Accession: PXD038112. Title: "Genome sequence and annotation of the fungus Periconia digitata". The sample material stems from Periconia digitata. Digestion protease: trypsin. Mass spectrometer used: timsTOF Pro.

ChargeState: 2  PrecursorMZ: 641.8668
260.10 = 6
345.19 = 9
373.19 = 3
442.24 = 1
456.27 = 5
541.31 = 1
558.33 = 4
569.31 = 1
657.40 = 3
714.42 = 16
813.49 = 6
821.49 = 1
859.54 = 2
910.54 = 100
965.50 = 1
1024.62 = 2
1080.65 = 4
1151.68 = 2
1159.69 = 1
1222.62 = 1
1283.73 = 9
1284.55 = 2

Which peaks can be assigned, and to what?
[(260.10, "b3+"), (345.19, "a4+"), (373.19, "b4+"), (541.31, "y5-NH3+"), (558.33, "y5+"), (569.31, "b6+"), (657.40, "y6+"), (714.42, "y7+"), (813.49, "y8+"), (910.54, "y9+"), (1080.65, "y11+"), (1151.68, "y12+")]

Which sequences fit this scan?
MAGLPVGVQVVGR
Assignment confidence: 99%
Also possible: none

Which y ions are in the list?
y5, y6, y7, y8, y9, y11 and y12.

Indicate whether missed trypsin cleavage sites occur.
Zero missed sites.

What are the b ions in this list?
b3, b4 and b6.

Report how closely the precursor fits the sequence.
Calculated m/z 641.8686 implies an error of -2.9 ppm.